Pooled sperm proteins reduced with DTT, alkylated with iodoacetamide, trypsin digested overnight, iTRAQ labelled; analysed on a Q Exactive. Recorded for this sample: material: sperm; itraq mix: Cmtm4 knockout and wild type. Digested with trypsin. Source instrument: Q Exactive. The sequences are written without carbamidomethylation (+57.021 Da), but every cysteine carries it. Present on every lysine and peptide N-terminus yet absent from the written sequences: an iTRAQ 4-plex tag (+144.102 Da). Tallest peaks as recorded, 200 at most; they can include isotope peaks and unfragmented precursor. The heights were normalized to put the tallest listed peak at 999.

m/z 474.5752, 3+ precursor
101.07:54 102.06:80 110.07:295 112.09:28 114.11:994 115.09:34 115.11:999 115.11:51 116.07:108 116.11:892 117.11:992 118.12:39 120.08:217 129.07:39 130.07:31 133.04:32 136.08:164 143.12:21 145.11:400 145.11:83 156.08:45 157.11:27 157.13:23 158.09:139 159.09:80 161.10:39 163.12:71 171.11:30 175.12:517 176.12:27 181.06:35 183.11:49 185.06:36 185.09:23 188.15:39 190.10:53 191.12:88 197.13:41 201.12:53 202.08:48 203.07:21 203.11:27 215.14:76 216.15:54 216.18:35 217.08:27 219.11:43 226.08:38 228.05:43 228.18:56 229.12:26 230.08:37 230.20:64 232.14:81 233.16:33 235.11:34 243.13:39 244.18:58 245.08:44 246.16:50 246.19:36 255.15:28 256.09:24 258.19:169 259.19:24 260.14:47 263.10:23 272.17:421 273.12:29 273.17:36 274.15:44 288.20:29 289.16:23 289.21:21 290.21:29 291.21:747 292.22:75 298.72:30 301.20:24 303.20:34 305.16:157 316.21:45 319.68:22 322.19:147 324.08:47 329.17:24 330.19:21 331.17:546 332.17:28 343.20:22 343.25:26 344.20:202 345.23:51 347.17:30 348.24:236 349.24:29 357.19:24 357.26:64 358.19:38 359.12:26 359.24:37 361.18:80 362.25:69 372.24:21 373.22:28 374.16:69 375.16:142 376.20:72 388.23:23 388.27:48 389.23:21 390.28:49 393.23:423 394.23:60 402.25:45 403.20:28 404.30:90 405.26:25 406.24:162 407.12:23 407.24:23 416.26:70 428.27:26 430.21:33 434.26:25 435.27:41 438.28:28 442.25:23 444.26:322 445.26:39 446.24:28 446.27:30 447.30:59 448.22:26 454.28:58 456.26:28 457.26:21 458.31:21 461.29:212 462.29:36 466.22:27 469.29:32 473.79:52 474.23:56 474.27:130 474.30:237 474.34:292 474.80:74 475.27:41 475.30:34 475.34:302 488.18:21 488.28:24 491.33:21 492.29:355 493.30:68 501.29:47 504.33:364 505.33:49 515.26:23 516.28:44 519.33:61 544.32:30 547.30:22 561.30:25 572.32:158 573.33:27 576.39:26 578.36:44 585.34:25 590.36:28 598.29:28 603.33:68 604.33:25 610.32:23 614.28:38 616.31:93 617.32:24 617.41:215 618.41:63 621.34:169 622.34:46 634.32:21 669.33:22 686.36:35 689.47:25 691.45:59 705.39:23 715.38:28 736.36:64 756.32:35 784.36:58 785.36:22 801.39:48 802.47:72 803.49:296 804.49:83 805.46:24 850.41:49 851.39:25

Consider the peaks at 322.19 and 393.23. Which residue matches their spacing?
For a gap of 71.04, the match is alanine (A), with residue mass 71.04.

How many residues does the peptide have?
It has 11 residues.

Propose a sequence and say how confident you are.
ADLQNDEVAFR - high, 99%

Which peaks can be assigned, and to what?
101.07 immonium Q, 102.06 immonium E, 112.09 immonium R-NH3, 114.11 tag reporter, 115.11 tag reporter, 115.11 tag reporter, 116.11 tag reporter, 117.11 tag reporter, 118.12 tag reporter+i, 120.08 immonium F, 145.11 cleaved tag, 157.11 y1-H2O, 158.09 y1-NH3, 175.12 y1, 176.12 y1+i, 188.15 a1, 216.15 b1, 305.16 y2-NH3, 322.19 y2, 331.17 b2, 332.17 b2+i, 359.12 NDE internal, 376.20 y3-NH3, 393.23 y3, 394.23 y3+i, 416.26 a3, 444.26 b3, 445.26 b3+i, 492.29 y4, 493.30 y4+i, 544.32 a4, 572.32 b4, 603.33 y5-H2O, 604.33 y5-H2O+i, 621.34 y5, 622.34 y5+i, 669.33 b5-NH3, 686.36 b5, 736.36 y6, 784.36 b6-NH3, 785.36 b6-NH3+i, 801.39 b6, 850.41 y7

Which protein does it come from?
Small ribosomal subunit protein eS1 (Rps3a, P97351), residues 72 to 82; the same sequence is also encoded elsewhere (other genes: 1).